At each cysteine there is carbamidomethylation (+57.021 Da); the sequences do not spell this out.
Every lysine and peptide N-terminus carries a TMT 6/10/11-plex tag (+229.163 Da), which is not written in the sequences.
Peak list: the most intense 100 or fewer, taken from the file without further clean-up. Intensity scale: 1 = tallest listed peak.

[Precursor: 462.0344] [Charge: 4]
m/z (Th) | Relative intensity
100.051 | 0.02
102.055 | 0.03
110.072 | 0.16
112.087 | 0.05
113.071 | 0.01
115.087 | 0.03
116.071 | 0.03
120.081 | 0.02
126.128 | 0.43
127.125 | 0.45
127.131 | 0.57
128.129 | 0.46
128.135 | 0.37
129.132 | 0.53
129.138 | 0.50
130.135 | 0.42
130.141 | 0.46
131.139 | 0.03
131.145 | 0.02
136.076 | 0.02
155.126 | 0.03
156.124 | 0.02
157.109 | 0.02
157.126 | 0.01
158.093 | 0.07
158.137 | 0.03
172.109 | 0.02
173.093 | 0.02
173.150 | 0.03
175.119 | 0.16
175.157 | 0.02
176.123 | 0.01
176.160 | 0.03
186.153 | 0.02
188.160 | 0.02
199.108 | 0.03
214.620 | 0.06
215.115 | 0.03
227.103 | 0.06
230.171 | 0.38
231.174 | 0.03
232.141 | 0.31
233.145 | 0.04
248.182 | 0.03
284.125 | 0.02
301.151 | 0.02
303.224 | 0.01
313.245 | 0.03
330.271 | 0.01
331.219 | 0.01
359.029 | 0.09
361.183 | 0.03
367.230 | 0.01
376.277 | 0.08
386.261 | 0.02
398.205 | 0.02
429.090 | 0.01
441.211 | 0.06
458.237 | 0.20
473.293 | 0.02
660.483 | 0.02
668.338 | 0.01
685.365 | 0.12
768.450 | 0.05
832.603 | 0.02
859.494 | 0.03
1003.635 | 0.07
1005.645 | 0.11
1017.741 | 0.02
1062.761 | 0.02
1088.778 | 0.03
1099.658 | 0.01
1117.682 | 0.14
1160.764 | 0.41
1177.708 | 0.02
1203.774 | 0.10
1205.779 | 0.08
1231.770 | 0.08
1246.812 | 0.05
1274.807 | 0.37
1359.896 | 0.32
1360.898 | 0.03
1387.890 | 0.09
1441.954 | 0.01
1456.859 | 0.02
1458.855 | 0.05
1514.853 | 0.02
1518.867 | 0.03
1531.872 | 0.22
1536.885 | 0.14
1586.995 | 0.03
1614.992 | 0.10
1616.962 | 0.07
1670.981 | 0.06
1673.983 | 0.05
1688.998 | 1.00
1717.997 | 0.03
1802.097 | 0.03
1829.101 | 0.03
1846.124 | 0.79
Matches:
1) TKKDNIPEGR, confident
Molecular formula: C72[13C]12H144N19[15N]3O23; Theoretical neutral mass: 1844.1088 Da; Error: -0.2 ppm; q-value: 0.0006; Observed mass: 1844.108 Da
Labelled peaks: 127.131 -> reporter ion, 129.132 -> reporter ion, 129.138 -> reporter ion, 130.141 -> reporter ion, 128.129 -> reporter ion, 127.125 -> reporter ion, 126.128 -> reporter ion, 130.135 -> reporter ion, 1160.764 -> b4, 230.171 -> intact tag, 1274.807 -> b5, 128.135 -> reporter ion, 1359.896 -> a6, 232.141 -> y2, 458.237 -> y4, 175.119 -> y1, 685.365 -> y6, 1387.890 -> b6, 158.093 -> y1-NH3, 441.211 -> y4-NH3, 112.087 -> imm R-NH3, 1246.812 -> a5, 233.145 -> y2 isotope, 231.174 -> intact tag isotope, 215.115 -> y2-NH3, 1360.898 -> a6 isotope, 102.055 -> imm E, 131.139 -> reporter ion, 361.183 -> y3, 284.125 -> internal PEG, 131.145 -> reporter ion, 660.483 -> a2, 157.109 -> y1-H2O, 1017.741 -> a3, 331.219 -> b1, 303.224 -> a1, 176.123 -> y1 isotope, 668.338 -> y6-NH3

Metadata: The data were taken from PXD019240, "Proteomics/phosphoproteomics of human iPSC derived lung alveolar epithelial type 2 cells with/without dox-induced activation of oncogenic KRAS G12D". Organism of origin: Homo sapiens. Experimental condition: strain: iPSC line with NKX2-1 GFP and SFTPC tdTomato reporters; material: iPSC-derived alveolar epithelial type 2 cells; genotype: doxycycline-inducible KRAS G12D in AAVS1; extract: whole proteome; tmt mix: doxycycline vs vehicle. Cleavage enzyme: trypsin. Recorded on Q Exactive HF-X. Fragment peaks have been charge-reduced to 1+ wherever their charge could be determined.